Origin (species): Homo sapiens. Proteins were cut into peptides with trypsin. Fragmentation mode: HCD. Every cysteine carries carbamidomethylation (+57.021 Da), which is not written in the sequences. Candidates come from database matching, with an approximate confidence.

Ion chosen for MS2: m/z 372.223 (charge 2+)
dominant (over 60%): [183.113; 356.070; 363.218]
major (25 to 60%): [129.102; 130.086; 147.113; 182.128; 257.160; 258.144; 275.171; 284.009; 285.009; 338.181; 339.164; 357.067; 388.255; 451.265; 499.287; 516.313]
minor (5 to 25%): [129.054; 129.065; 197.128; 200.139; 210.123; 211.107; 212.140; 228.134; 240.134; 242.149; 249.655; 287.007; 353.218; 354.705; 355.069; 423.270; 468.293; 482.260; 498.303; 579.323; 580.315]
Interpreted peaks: p-H2O(2+) 363.218, b3-NH3 339.164, y2-NH3 258.144, y4-NH3 499.287, b3-H2O 338.181, y1-H2O 129.102, y1 147.113, b4-H2O 451.265, y3 388.255, y4 516.313, y2-H2O 257.160, y2 275.171, y1-NH3 130.086, b2-NH3 211.107, a2 200.139, b2-H2O 210.123, b5-H2O 579.323, int(QI) 242.149, y4-H2O 498.303, b2 228.134
Proposed peptides:
#1 QVQIQK (prob. 0.70)
#2 QVQLQK (prob. 0.25)
I/L variants: identical fragment masses.
Neutral mass: 742.431 Da